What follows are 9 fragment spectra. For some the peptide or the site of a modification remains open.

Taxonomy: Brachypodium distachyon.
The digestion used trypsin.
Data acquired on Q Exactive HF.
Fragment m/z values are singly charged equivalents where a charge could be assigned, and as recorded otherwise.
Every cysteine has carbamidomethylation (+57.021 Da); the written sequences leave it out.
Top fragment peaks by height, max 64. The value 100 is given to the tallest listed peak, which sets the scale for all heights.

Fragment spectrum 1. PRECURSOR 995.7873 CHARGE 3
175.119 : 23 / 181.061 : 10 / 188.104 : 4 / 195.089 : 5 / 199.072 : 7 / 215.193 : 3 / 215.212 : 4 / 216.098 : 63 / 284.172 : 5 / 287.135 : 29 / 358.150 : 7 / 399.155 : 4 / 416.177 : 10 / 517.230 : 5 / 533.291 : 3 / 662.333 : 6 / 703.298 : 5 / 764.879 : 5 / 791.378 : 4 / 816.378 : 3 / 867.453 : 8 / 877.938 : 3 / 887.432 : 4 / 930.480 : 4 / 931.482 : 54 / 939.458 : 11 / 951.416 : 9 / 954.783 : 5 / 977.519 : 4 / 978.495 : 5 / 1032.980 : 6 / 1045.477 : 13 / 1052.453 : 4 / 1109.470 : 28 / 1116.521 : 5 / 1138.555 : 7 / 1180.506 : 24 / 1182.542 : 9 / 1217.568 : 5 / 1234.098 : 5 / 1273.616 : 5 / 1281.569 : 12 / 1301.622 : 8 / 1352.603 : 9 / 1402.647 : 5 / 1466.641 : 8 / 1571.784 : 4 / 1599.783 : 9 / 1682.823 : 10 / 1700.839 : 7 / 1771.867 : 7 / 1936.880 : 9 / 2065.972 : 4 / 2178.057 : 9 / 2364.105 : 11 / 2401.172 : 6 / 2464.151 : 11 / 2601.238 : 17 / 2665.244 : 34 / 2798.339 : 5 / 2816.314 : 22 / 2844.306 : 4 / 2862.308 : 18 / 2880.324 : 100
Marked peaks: no assignments
Leading candidate: unidentified
Measured neutral mass: 2984.340 Da

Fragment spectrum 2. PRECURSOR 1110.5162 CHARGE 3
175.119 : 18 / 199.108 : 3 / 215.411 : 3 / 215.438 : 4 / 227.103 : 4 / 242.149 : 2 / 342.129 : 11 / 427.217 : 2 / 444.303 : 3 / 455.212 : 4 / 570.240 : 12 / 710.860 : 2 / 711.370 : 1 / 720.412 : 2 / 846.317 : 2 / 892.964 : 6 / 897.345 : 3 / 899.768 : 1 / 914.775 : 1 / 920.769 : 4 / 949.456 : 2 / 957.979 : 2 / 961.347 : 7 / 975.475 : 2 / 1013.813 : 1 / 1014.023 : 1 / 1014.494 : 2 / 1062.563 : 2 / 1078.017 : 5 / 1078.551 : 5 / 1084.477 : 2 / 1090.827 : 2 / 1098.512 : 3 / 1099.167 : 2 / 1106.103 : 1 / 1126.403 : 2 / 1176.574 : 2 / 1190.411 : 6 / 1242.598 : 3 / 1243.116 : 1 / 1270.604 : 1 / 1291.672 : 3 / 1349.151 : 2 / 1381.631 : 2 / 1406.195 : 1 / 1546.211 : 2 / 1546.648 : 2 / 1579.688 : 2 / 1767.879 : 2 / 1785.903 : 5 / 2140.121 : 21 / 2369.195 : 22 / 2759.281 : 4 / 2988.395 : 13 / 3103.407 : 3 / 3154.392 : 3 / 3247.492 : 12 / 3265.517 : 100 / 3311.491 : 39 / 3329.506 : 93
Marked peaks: no assignments
Leading candidate: none found
Measured neutral mass: 3328.527 Da

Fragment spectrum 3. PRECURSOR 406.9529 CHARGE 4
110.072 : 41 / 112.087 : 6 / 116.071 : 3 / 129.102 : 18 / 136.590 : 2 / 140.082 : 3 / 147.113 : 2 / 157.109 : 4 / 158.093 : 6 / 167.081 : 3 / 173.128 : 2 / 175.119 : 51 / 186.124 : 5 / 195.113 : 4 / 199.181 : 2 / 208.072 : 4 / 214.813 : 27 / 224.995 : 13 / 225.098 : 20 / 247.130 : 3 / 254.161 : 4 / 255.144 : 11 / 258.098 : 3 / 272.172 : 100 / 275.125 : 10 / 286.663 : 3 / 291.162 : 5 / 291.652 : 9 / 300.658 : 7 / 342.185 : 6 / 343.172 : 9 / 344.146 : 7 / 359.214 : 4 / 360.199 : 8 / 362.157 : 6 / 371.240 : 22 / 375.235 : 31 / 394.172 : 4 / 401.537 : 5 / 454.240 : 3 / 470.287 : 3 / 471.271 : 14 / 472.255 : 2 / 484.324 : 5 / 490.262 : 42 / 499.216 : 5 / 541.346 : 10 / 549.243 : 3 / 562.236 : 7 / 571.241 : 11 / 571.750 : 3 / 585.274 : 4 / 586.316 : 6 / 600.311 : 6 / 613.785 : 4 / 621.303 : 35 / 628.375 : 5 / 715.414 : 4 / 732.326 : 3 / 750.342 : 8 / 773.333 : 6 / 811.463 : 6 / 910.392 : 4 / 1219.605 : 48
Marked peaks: no assignments
Leading candidate: none found
Measured neutral mass: 1623.782 Da

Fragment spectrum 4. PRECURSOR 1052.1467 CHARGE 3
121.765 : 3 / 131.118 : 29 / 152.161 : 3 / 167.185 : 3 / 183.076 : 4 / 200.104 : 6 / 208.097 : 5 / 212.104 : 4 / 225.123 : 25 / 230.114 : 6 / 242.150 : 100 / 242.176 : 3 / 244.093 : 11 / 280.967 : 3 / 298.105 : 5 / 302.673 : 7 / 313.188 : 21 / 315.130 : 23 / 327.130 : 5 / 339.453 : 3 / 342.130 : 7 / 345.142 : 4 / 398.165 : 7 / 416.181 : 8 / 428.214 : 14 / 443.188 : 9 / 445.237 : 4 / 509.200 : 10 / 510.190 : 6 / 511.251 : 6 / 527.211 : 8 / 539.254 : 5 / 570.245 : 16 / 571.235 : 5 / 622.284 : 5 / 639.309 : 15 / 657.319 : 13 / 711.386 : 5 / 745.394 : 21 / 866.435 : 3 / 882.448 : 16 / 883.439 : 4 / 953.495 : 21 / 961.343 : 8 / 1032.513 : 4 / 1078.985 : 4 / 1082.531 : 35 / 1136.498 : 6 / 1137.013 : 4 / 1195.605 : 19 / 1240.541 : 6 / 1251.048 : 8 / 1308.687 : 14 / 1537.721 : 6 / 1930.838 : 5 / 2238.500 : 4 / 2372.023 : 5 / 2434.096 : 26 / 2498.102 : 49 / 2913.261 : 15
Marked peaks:
882.448 → y7
230.114 → b2
212.104 → b2-H2O
Leading candidate: TQSFGFGCGYGYGYVNDAVLDEVRDAHR selected as M+1
Conf.: doubtful
Next best: AIGVAAAAAAEGGRMCCVECRTTTTPMWR (doubtful)
The evidence is split between these peptides.
Measured neutral mass: 3153.418 Da (M+1 peak)

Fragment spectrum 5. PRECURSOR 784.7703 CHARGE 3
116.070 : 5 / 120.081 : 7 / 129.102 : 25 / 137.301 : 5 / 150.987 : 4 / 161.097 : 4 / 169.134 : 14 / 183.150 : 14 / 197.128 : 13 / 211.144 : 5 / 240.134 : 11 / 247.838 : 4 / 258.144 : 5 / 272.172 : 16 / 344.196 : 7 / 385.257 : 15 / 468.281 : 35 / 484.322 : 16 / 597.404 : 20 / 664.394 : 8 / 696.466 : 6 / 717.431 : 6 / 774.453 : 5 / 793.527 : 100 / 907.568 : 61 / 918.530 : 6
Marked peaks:
272.172 → y2
385.257 → y3
197.128 → b2
169.134 → a2
Leading candidate: VPVDTQRPPGQHVLVSWALPR
Conf.: tentative
Measured neutral mass: 2351.289 Da

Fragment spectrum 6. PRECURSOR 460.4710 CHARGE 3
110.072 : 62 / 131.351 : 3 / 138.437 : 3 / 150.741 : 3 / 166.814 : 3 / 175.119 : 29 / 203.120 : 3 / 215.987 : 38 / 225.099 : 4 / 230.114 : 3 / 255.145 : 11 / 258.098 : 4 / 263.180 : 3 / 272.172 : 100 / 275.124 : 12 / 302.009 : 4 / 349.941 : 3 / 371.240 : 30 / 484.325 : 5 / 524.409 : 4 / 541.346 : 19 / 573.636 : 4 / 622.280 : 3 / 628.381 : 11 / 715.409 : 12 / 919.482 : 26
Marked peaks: no assignments
Leading candidate: unidentified
Measured neutral mass: 1378.391 Da

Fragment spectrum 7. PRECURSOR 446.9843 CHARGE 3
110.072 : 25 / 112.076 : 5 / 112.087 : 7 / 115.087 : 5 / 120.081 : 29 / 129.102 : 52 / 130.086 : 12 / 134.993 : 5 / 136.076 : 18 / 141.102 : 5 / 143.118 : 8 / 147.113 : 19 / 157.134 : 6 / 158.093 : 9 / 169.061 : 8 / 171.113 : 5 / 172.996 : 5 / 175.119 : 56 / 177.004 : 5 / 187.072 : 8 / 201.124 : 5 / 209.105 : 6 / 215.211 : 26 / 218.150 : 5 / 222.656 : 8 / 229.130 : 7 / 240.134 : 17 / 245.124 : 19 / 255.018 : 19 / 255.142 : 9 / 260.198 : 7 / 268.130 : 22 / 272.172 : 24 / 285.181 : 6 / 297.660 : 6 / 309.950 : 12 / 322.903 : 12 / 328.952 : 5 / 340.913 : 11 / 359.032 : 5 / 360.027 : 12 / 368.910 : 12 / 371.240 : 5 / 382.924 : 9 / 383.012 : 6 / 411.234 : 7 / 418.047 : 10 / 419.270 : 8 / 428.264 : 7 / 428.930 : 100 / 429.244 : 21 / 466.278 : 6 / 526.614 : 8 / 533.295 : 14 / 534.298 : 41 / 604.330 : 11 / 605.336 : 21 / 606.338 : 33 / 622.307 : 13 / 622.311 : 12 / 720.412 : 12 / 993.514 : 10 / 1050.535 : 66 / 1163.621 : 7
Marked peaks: no assignments
Leading candidate: no peptide assigned
Measured neutral mass: 1337.931 Da

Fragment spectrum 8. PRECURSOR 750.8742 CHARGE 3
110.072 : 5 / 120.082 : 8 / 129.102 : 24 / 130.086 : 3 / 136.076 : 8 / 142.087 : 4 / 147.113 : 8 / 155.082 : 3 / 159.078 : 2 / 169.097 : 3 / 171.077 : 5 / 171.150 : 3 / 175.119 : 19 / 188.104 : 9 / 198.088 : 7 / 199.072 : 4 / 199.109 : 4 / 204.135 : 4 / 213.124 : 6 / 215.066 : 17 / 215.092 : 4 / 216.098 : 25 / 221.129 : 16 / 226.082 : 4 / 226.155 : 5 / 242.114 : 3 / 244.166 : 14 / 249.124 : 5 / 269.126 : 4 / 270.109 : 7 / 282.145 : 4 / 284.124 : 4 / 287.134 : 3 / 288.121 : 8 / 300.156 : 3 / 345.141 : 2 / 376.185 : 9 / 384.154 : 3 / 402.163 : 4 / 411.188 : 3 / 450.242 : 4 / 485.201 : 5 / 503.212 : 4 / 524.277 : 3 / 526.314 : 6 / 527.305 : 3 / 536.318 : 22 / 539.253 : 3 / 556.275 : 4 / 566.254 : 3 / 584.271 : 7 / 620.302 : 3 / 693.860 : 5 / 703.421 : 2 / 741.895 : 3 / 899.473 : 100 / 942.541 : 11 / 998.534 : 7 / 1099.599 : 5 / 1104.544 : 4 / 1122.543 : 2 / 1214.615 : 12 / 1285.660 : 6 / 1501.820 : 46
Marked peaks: no assignments
Leading candidate: no confident match
Measured neutral mass: 2249.601 Da

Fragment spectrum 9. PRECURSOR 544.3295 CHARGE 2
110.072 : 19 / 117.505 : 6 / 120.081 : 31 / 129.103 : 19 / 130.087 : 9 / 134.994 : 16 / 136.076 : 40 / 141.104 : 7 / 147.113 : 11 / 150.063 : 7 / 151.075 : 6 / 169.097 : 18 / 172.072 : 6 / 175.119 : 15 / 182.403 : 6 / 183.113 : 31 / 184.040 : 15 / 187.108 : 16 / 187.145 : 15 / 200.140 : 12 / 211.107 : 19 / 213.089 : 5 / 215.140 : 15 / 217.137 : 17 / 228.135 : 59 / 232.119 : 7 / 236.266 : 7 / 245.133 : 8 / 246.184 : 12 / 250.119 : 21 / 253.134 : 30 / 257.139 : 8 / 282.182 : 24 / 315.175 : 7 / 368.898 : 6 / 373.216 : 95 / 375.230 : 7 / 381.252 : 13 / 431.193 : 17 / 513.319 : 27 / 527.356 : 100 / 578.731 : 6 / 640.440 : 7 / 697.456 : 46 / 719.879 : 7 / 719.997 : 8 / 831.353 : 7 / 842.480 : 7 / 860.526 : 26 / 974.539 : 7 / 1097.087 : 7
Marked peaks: no assignments
Leading candidate: none found
Measured neutral mass: 1086.644 Da